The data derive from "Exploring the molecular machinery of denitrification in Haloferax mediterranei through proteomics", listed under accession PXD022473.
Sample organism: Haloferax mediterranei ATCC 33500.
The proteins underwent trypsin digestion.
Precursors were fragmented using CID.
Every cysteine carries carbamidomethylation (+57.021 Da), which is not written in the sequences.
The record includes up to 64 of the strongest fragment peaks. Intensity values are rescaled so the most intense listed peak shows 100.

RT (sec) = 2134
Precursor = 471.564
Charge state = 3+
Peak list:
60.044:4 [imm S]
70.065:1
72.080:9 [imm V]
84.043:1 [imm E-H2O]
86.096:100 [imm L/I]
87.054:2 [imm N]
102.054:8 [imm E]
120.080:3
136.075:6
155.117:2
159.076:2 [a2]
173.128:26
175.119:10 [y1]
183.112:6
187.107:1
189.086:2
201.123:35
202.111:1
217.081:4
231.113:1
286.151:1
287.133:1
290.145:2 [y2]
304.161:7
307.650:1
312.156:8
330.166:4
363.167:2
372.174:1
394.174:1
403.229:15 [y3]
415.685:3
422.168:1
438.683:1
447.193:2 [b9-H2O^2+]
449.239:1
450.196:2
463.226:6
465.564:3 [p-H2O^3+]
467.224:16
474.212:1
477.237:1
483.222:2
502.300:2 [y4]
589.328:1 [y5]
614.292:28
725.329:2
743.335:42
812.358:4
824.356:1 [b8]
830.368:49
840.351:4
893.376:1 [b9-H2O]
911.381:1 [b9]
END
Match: DALHESGNSVLDR (prob. 0.90)
Mods: none
Chemical formula: C57H93N19O23
Calculated monoisotopic mass: 1411.6692 Da
Precursor neutral mass: 1411.670 Da
Apparently also in the isolation window: LSEFYER, 2+, precursor 472.23. Ions: b2 201.123, y2 304.161, b3 330.166, y3 467.224, y4 614.292, y5 743.335, y6 830.368